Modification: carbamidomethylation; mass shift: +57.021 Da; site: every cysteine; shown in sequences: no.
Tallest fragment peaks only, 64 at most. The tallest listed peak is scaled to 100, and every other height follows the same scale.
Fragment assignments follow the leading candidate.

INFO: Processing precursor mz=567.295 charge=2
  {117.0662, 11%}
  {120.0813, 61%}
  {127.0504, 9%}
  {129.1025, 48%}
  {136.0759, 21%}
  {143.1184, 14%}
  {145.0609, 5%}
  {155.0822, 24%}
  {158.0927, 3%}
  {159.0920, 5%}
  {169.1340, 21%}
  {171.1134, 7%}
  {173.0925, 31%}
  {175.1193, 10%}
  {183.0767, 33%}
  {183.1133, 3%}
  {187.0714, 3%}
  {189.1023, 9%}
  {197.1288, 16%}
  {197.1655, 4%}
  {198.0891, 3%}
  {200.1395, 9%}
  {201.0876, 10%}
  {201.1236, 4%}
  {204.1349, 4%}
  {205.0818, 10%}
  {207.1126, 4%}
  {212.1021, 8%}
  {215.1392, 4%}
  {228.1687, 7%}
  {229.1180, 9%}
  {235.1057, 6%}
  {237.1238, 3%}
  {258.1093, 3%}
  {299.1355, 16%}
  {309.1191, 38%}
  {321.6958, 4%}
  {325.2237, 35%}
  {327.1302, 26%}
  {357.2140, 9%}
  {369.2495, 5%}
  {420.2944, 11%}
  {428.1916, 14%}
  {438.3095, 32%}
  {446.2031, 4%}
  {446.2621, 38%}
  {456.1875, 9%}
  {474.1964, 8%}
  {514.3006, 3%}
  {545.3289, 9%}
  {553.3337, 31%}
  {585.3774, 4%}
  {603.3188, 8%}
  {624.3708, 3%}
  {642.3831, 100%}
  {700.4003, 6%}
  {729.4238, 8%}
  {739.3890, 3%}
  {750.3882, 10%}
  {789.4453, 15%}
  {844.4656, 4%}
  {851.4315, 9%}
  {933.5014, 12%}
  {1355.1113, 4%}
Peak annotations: 117.0662 is internal GS-CO | 120.0813 is F immonium | 127.0504 is internal GS-H2O | 145.0609 is internal GS | 169.1340 is internal PV-CO | 173.0925 is a2 | 183.0767 is b2-H2O | 187.0714 is y2-H2O | 197.1288 is internal PV | 201.0876 is b2 | 201.1236 is internal LD-CO | 205.0818 is y2 | 207.1126 is internal SF-CO | 228.1687 is internal VK | 229.1180 is internal LD | 235.1057 is internal SF | 258.1093 is b3 | 321.6958 is y6++ | 325.2237 is internal PVK | 327.1302 is b4-H2O | 357.2140 is internal KLD | 438.3095 is internal PVKL | 446.2621 is y4 | 474.1964 is b5-H2O | 545.3289 is y5 | 553.3337 is internal PVKLD | 624.3708 is y6-H2O | 642.3831 is y6 | 789.4453 is y7 | 933.5014 is y9
Potential peptides:
#1 EAGSFPVKLDA: 99%
Mods: none
Theoretical neutral mass: 1132.5764 Da
Matched intensity: 63%
Backbone bonds with an ion: 7 of 10
Measured neutral mass: 1132.575 Da

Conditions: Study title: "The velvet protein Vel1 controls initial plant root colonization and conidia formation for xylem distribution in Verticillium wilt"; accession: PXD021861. Source organism: Verticillium dahliae JR2. Sample details: strain: JR2; material: mycelium; medium: potato dextrose medium; time: 72 h growth; extract: GFP-Trap affinity pull-down. Digestion: trypsin. The spectra were recorded on Q Exactive HF. Multiply charged fragments may be listed at their singly charged m/z, since the data were charge-deconvoluted.